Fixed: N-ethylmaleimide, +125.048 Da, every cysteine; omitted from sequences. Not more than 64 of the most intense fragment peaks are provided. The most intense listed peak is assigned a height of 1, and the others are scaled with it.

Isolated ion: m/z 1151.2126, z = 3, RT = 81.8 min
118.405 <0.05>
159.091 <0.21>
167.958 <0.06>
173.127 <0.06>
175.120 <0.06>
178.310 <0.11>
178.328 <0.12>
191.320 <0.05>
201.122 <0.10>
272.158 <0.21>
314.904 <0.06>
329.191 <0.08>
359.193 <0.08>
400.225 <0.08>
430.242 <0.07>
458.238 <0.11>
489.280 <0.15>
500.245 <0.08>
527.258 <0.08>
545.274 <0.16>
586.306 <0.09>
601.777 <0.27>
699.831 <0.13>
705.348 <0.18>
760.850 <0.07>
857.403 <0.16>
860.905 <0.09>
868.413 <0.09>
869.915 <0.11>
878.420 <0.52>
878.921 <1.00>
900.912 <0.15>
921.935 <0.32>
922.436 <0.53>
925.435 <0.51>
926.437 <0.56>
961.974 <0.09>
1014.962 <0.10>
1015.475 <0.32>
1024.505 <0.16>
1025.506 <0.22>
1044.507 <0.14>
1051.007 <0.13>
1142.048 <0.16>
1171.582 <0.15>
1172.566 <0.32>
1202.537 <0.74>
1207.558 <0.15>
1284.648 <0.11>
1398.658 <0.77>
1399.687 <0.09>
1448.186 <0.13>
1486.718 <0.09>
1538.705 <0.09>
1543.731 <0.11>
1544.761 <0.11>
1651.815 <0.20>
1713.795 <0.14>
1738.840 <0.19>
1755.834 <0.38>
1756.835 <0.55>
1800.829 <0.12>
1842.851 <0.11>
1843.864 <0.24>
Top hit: IEQWTETRYPSFISPSMPVPTSSEDWAPGR
ID confidence: very likely, 90%
Explained intensity: 33%
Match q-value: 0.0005
Observed mass: 3450.616 Da
Assignments:
175.120 → y1 +R
329.191 → y3 +PG
400.225 → y4 +A
586.306 → y5 +W
1202.537 → y11
601.777 → y11++
1398.658 → y13 +PV
699.831 → y13++
1713.795 → y16 +PSM
857.403 → y16++
1800.829 → y17 +S
900.912 → y17++
1448.186 → y26++
1044.507 → b8
1207.558 → b9 +Y
1538.705 → b12 +PSF
1651.815 → b13 +I
1738.840 → b14 +S
869.915 → b14++
961.974 → b16++ +PS
760.850 → b12-H2O++
860.905 → b14-H2O++
159.091 → imm W

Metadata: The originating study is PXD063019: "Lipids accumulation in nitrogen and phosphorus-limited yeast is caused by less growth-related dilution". The study covers Yarrowia lipolytica and Rhodotorula toruloides. Protease: trypsin. The technique used to fragment the peptides was HCD.